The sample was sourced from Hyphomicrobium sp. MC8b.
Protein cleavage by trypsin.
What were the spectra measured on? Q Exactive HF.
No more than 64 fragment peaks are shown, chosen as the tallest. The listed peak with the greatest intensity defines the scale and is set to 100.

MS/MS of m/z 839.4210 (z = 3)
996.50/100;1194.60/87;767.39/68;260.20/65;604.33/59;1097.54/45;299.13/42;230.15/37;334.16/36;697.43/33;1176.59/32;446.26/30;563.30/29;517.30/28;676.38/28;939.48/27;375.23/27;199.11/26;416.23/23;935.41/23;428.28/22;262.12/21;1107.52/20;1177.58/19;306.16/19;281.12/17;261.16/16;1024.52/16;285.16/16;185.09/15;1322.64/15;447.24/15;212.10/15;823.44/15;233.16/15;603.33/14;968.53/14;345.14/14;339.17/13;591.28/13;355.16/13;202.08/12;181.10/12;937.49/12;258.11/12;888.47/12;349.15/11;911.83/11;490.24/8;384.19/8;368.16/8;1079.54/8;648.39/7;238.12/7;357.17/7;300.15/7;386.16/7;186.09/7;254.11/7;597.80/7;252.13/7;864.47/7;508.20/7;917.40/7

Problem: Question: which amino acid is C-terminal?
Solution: The residue is lysine (K).

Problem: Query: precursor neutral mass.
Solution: Neutral mass: 2515.241 Da; formula: (m/z − 1.00728) × 3.

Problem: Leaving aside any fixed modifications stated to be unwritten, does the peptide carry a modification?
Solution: The answer is no.

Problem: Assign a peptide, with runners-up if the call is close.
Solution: TKWFIFNSPSNPTGTAYSAADLK - confident

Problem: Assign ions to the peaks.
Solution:
260.20  y2
375.23  y3
446.26  y4
517.30  y5
604.33  y6
767.39  y7
939.48  y9
996.50  y10
1097.54  y11
1194.60  y12
597.80  y12 2+
230.15  b2
416.23  b3
563.30  b4
676.38  b5
823.44  b6
937.49  b7
1024.52  b8
1322.64  b11
490.24  y10-NH3 2+
1079.54  y11-H2O
1176.59  y12-H2O
1177.58  y12-NH3
648.39  a5
181.10  internal PT-H2O
185.09  internal SP
199.11  internal PT
202.08  internal NS
212.10  internal NP
233.16  internal FI-CO
258.11  internal AAD
261.16  internal FI
262.12  internal FN
281.12  internal NSP-H2O
299.13  internal NSP
300.15  internal ADL
306.16  internal WF-CO
334.16  internal WF
345.14  internal SAAD
357.17  internal PTGT
386.16  internal NSPS
447.24  internal WFI
591.28  internal PTGTAY

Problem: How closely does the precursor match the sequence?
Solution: The calculated m/z equals 839.4201; accordingly, the error equals +1.1 ppm.

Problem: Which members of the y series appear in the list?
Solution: y2, y3, y4, y5, y6, y7, y9, y10, y11 and y12.

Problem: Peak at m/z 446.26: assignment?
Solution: Identity of m/z 446.26: y4 - the last 4 residues (ADLK), charge 1+.

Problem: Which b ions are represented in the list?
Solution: b2, b3, b4, b5, b6, b7, b8 and b11.